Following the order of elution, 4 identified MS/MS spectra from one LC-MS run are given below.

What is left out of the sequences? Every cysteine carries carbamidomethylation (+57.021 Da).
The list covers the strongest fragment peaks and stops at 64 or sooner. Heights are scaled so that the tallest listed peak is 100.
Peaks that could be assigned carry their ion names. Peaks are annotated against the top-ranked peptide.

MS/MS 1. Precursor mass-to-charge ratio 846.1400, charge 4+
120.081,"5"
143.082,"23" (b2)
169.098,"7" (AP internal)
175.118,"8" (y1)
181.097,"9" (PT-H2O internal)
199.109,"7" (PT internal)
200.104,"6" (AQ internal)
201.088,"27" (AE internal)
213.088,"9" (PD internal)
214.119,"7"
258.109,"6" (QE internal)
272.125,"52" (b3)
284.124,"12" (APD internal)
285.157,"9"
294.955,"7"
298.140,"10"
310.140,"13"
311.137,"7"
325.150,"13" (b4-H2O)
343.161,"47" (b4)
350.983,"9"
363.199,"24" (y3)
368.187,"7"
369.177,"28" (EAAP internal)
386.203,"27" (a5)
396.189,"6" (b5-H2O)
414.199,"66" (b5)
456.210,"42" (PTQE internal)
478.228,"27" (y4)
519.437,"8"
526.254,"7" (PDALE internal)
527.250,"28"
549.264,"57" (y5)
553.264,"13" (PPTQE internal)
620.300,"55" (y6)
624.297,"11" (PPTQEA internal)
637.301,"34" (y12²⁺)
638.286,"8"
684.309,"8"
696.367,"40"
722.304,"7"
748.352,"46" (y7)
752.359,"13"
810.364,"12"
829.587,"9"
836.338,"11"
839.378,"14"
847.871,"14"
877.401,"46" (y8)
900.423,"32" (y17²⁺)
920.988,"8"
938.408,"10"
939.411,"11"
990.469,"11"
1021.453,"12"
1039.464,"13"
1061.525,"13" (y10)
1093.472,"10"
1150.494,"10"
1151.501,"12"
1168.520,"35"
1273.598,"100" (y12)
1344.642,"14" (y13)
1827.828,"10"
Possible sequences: {"AAEAAPPTQEAQGETEPTEQAPDALEQAADTSR via the M+1 peak": "85%"}
PTMs: none; Molecular formula: C138H218N40O59; Monoisotopic mass: 3379.5288 Da; Cleavages seen: 15 of 32; Taxon: Homo sapiens; Neutral mass: 3380.531 Da (M+1 peak)

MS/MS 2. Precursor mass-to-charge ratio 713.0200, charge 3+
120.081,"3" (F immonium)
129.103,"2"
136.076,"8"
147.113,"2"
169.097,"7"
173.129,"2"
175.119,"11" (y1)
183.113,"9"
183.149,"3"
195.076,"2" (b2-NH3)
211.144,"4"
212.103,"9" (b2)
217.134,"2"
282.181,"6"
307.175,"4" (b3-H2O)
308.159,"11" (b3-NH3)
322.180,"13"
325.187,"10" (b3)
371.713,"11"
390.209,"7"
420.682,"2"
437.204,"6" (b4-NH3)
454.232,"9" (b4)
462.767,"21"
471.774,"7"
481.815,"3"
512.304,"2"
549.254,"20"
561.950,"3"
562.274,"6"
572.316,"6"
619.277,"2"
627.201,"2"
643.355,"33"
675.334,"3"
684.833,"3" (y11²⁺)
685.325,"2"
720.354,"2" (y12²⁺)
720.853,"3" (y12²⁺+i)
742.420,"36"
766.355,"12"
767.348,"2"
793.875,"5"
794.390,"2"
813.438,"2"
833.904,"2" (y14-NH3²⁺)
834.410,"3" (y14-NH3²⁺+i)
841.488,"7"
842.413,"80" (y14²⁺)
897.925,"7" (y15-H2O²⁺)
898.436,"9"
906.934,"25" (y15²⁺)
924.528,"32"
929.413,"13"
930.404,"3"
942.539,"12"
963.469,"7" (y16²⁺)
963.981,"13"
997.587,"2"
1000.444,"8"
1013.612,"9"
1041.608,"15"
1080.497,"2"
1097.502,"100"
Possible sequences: {"NPLEPFASLEQNREEAHR": "90%"}
PTMs: none; Molecular formula: C91H141N29O31; Monoisotopic mass: 2136.0348 Da; Cleavages seen: 6 of 17; Taxon: Homo sapiens; Neutral mass: 2136.038 Da

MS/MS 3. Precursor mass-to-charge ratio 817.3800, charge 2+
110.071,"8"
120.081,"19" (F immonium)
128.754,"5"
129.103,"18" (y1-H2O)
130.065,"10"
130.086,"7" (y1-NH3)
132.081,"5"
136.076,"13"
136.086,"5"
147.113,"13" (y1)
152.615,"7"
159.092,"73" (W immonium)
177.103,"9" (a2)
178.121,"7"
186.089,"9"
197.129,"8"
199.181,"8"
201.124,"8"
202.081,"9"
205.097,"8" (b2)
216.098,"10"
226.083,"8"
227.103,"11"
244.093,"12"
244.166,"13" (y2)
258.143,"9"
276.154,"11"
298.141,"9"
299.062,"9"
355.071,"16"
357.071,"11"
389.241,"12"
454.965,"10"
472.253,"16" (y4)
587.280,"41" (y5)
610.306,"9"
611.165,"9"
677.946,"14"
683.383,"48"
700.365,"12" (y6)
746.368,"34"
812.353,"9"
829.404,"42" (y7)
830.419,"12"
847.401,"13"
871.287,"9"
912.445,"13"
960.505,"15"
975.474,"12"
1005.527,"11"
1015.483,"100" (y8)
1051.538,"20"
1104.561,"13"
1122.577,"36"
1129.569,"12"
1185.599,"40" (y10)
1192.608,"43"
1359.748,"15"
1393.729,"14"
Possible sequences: {"GFN[Deamidated]EGLWEIDNNPK": "98%"}
PTMs: deamidation on N3; Molecular formula: C73H104N18O25; Monoisotopic mass: 1632.7420 Da; Cleavages seen: 9 of 13; Taxon: Homo sapiens; Neutral mass: 1632.745 Da

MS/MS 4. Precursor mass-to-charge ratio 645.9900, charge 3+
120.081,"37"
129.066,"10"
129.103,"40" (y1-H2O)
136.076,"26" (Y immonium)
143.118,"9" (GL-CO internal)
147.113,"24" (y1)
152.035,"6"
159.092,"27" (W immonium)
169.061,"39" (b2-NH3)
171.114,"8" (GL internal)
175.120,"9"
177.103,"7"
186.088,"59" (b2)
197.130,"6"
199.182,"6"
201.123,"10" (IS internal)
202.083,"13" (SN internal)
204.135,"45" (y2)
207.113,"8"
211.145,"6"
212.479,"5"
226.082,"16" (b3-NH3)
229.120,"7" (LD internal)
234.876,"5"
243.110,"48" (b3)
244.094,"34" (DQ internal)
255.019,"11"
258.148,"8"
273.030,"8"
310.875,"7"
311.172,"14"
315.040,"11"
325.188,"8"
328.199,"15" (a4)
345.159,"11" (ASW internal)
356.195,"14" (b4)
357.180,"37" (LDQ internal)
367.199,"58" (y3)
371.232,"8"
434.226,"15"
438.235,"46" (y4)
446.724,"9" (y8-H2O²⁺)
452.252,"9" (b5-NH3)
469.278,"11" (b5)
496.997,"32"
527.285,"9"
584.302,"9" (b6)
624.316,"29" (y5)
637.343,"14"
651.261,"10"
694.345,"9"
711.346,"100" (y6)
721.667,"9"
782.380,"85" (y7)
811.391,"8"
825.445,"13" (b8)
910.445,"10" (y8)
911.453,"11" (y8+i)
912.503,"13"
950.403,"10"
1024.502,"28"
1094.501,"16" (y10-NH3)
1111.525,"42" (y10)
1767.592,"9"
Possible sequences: {"GQGLLDQISNQASWAYGK": "99%"}
PTMs: none; Molecular formula: C85H130N24O28; Monoisotopic mass: 1934.9486 Da; Cleavages seen: 14 of 17; Taxon: Homo sapiens; Neutral mass: 1934.948 Da

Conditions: The sample comes from Homo sapiens. Digestion protease: trypsin. Fragmentation mode: HCD.